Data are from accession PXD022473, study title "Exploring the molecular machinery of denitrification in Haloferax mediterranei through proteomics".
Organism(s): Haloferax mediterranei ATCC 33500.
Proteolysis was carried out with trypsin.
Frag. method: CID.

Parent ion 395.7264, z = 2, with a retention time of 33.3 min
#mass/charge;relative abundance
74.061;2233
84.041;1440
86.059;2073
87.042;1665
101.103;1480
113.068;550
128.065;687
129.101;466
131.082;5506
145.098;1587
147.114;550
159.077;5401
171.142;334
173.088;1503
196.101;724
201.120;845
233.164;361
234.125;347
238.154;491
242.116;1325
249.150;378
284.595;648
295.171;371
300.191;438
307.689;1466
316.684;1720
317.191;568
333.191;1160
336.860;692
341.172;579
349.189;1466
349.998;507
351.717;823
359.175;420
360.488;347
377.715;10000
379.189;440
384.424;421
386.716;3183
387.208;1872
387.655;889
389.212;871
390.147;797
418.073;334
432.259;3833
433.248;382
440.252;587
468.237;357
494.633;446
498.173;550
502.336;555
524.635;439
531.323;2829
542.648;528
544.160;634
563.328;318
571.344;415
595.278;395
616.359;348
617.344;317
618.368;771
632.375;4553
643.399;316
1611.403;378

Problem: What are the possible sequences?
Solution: GTTVVWK, 0.99

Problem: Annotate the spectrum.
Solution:
131.08 a2
159.08 b2
632.38 y5
432.26 y3
386.72 precursor-18^2
531.32 y4
74.06 imm T
387.21 precursor-17^2
307.69 y5-18^2
242.12 b3-18
333.19 y2
440.25 b5-18
147.11 y1
129.10 y1-18
300.19 internal-TVV

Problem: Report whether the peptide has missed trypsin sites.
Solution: None.

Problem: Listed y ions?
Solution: y1, y2, y3, y4 and y5.